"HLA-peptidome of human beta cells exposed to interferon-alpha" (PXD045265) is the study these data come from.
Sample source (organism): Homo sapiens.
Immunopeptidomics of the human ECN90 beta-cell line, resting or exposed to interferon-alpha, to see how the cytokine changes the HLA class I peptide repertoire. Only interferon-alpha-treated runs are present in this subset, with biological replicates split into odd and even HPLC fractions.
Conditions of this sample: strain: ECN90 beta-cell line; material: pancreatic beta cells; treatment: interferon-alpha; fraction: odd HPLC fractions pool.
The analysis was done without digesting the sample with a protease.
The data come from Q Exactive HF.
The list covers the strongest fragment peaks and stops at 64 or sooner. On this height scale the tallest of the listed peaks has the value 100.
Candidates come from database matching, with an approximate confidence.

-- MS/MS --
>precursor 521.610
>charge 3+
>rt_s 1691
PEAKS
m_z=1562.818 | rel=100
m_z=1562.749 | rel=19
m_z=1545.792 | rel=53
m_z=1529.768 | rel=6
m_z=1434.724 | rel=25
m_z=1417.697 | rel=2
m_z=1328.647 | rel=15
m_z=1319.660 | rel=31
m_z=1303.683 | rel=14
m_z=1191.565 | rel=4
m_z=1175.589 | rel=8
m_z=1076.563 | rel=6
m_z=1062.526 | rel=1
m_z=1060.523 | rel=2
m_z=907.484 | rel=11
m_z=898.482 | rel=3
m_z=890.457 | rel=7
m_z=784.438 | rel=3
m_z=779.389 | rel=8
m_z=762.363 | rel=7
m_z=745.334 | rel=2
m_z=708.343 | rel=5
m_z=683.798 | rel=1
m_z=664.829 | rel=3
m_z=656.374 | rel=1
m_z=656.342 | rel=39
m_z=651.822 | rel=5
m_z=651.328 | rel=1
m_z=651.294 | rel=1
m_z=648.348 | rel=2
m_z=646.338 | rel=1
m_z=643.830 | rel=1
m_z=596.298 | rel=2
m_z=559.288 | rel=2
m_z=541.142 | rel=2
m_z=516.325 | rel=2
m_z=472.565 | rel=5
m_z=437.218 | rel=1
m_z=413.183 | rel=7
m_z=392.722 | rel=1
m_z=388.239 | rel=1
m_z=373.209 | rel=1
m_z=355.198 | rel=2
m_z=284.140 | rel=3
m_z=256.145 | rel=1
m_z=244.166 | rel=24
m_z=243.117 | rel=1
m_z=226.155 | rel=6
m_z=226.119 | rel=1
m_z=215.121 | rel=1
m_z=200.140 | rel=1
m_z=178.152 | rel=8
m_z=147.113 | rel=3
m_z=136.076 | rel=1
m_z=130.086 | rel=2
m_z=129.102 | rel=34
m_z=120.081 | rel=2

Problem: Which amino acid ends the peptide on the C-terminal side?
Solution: K = lysine.

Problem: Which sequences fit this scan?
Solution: KMKNYNKPWEPK, high

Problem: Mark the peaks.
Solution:
1562.818: prec
656.342: y5
129.102: y1-H2O
1319.660: b10
1434.724: y11
244.166: y2
1303.683: y10
907.484: b7
779.389: b6
1175.589: y9
413.183: PWE internal
762.363: b6-NH3
890.457: b7-NH3
226.155: y2-H2O
651.822: b10-NH3^2
147.113: y1
898.482: y7
284.140: PW internal
784.438: y6
559.288: y4
355.198: y3-H2O
130.086: y1-NH3
1417.697: y11-NH3
373.209: y3
392.722: y6^2
388.239: b3
256.145: PW-CO internal
651.328: b10-H2O^2
643.830: y10-NH3^2
243.117: b2-NH3
136.076: Y immonium

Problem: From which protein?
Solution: ATP synthase F(0) complex subunit 8 (MT-ATP8, P03928), residues 43 to 54.

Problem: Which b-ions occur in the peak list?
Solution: b3, b6, b7 and b10.

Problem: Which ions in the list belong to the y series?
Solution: y1, y2, y3, y4, y5, y6, y7, y9, y10 and y11.

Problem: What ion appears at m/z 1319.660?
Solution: The peak at m/z 1319.660 belongs to b10, i.e. the first 10 residues (KMKNYNKPWE), charge 1+.